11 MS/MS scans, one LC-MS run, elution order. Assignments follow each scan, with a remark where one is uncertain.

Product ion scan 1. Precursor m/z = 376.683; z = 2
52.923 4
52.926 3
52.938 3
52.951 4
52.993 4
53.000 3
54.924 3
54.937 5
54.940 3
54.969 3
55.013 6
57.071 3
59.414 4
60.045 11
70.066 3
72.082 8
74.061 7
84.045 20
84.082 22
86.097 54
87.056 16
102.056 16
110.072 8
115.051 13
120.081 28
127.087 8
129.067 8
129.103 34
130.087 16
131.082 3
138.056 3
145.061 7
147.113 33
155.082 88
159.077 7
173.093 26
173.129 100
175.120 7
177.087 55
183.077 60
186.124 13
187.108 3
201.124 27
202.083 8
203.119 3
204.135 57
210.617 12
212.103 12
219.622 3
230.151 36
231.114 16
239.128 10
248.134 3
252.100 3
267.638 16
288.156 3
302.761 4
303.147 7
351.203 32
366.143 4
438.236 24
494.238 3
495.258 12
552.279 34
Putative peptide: EAGGSFGK, probability 95%
Modifications: none; Cleavages seen: 6 of 7; Observed mass: 751.351 Da
Ion assignments: 60.05 imm(S) | 84.05 imm(E-H2O) | 84.08 imm(K-NH3) | 102.06 a1 | 120.08 imm(F) | 129.10 y1-H2O | 130.09 y1-NH3 | 147.11 y1 | 173.09 a2 | 183.08 b2-H2O | 186.12 y2-H2O | 187.11 y2-NH3 | 202.08 internal GGS | 204.14 y2 | 210.62 y4-H2O^2+ | 219.62 y4^2+ | 239.13 y5-H2O^2+ | 248.13 y5^2+ | 267.64 y6-H2O^2+ | 351.20 y3 | 438.24 y4 | 495.26 y5 | 552.28 y6

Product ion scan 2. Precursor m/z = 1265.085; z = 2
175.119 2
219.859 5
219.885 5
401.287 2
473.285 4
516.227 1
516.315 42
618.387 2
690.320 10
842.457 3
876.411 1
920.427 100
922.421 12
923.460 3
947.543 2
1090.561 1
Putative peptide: unknown
Observed mass: 2528.155 Da

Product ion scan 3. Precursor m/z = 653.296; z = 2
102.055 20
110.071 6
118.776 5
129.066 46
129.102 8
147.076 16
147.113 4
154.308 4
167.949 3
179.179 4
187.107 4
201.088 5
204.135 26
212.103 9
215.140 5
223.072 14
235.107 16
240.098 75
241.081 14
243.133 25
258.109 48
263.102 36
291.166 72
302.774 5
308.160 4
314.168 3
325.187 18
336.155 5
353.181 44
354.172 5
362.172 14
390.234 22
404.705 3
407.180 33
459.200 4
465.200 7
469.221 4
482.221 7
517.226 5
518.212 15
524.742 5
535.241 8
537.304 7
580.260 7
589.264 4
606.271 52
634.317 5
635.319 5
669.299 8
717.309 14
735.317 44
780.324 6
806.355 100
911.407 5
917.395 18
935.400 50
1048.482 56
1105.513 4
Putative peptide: QGVWGWGEDSGK, probability 45%
Observed mass: 1304.577 Da
Ion assignments: 102.06 imm(E) | 129.10 y1-H2O | 147.11 y1 | 187.11 y2-NH3 | 204.14 y2 | 291.17 y3 | 517.23 y5-H2O | 518.21 y5-NH3 | 535.24 y5 | 580.26 y11-H2O^2+ | 589.26 y11^2+

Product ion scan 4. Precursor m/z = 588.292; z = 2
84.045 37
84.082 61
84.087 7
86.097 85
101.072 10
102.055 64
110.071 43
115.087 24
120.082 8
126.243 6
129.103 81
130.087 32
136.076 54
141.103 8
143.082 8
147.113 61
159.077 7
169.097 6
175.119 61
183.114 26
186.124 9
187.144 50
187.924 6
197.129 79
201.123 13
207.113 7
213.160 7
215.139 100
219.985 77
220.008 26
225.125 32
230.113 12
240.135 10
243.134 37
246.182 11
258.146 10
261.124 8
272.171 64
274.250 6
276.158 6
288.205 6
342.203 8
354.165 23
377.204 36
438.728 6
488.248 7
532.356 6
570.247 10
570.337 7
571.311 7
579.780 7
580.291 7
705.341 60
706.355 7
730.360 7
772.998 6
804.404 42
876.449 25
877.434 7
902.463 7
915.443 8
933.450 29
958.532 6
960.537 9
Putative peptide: ELEVDNVTEK, probability 95%
Modifications: none; Cleavages seen: 6 of 9; Organism: Drosophila melanogaster; Observed mass: 1174.569 Da
Ion assignments: 84.05 imm(E-H2O) | 84.08 imm(K-NH3) | 86.10 imm(L/I) | 102.06 a1 | 129.10 y1-H2O | 130.09 y1-NH3 | 147.11 y1 | 215.14 a2 | 225.13 b2-H2O | 243.13 b2 | 258.15 y2-H2O | 276.16 y2 | 342.20 internal LEV | 354.17 b3-H2O | 377.20 y3 | 579.78 parent-NH3^2+ | 705.34 y6 | 804.40 y7 | 915.44 y8-H2O | 933.45 y8

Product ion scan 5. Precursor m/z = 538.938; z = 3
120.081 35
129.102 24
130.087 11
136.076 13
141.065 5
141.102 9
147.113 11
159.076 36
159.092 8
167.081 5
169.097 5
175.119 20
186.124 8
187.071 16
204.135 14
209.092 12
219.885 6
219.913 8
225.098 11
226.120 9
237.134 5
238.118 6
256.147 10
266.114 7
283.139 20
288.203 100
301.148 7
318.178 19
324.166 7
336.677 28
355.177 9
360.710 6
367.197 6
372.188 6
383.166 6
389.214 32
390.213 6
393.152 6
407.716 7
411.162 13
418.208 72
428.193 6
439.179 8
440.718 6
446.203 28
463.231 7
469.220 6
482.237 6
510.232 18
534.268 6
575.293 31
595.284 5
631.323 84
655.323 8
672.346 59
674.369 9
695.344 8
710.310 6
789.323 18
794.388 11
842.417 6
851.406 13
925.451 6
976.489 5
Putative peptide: unidentified
Observed mass: 1613.792 Da

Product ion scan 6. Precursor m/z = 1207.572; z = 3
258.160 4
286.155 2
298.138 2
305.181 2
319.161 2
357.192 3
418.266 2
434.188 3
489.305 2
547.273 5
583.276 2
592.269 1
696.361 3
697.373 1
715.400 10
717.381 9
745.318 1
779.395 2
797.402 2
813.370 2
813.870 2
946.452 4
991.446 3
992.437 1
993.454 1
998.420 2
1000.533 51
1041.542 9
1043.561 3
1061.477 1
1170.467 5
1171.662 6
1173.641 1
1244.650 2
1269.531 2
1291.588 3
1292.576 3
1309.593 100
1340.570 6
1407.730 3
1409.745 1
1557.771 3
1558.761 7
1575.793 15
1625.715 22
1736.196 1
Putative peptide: no peptide assigned
Observed mass: 3619.694 Da

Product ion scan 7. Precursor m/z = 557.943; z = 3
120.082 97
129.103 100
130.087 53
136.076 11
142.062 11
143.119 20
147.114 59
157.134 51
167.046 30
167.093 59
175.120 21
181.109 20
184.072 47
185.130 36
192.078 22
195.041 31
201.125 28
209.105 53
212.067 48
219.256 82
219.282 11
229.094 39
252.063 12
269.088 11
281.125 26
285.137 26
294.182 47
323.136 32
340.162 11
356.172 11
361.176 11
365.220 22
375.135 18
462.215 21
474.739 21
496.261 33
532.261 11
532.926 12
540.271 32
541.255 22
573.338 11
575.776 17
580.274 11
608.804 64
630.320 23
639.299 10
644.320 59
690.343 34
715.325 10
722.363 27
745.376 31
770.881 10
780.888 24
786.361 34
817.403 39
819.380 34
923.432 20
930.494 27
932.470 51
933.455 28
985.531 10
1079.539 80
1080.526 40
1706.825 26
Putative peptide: none found
Observed mass: 1670.807 Da

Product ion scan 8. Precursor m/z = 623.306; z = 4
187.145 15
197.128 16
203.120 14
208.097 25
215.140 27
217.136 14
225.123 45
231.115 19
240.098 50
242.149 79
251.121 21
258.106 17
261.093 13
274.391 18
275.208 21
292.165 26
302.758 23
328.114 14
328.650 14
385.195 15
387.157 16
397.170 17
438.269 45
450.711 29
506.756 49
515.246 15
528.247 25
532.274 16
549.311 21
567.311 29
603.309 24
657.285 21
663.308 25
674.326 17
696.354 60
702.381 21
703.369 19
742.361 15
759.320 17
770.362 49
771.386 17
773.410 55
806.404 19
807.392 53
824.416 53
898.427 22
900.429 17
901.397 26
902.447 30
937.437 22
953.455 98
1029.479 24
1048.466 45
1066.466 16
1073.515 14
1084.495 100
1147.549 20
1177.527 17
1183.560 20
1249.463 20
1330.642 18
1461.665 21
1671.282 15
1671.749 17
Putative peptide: no confident match
Observed mass: 2489.195 Da
Seems to contain ions of: LQQFFNHIMFVMEQEEYKK/4 at m/z 623.06, with 242.15 b2 | 275.21 y2 | 438.27 y3 | 567.31 y4 | 696.35 y5 | 824.42 y6 | 953.46 y7 | 1084.50 y8 | 1183.56 y9 | 1330.64 y10

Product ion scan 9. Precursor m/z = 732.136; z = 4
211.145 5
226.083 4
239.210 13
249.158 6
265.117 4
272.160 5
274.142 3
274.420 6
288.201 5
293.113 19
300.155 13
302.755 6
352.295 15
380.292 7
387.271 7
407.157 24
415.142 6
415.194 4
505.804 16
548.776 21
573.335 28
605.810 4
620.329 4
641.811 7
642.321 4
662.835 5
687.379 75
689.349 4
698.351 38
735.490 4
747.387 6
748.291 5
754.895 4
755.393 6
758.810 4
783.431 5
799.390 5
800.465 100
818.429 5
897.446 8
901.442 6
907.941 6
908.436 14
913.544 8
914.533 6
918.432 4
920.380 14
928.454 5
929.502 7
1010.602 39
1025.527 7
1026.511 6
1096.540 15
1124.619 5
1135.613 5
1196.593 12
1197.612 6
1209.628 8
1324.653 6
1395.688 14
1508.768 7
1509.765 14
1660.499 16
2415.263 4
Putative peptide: no confident match
Observed mass: 2924.515 Da

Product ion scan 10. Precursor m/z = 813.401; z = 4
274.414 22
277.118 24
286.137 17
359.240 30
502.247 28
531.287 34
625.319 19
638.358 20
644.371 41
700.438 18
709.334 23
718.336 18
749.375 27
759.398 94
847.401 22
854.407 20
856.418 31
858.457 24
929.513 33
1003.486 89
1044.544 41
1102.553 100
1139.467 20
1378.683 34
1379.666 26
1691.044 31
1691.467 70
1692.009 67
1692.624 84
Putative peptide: unidentified
Observed mass: 3249.575 Da

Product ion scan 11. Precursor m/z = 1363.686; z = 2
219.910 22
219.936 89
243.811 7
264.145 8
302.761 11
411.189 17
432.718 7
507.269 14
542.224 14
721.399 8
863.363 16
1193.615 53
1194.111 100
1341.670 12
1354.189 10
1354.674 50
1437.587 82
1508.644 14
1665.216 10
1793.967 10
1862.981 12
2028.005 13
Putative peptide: no reliable match
Observed mass: 2725.357 Da

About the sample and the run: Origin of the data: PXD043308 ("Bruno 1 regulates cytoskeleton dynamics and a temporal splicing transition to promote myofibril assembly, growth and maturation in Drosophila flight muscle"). The sample originates from Drosophila melanogaster. Recorded for this sample: material: flight muscle. The protease used was trypsin. Setup: Q Exactive HF, HCD.